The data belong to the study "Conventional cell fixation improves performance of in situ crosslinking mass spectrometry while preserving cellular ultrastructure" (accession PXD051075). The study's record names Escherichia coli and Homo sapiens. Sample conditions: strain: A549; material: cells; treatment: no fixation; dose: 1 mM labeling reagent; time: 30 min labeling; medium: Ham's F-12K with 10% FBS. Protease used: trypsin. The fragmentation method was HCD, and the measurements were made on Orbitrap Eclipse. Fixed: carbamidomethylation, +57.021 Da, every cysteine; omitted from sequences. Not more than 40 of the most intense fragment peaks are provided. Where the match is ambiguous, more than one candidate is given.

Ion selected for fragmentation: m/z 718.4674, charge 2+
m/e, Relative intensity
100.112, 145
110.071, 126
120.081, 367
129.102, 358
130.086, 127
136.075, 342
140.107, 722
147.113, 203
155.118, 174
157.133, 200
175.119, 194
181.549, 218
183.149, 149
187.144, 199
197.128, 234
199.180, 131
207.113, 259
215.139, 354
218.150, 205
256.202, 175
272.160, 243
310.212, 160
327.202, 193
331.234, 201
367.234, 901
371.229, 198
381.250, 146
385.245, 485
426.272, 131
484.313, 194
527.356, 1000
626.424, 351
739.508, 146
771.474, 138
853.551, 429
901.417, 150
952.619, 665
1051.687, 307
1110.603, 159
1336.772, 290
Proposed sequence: LSK[+56.0262]VVNIVPVIAK (good, 90%)
PTMs: propionylation on K3; Elemental formula: C68H122N16O17; Monoisotopic mass: 1434.9174 Da; Precursor mass error: +2.0 ppm; Backbone bonds with an ion: 9 of 12; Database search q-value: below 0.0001; Organism: Homo sapiens
Fragment annotation: 527.356 = y5, 367.234 = b3-H2O, 952.619 = y9, 385.245 = b3, 853.551 = y8, 129.102 = y1-H2O, 626.424 = y6, 1051.687 = y10, 272.160 = internal SK[+56.0262], 197.128 = internal VP, 218.150 = y2, 147.113 = y1, 331.234 = y3, 371.229 = internal SK[+56.0262]V, 484.313 = b4, 327.202 = internal VNI, 310.212 = internal IVP, 381.250 = internal PVIA, 739.508 = y7, 426.272 = internal VVNI, 130.086 = y1-NH3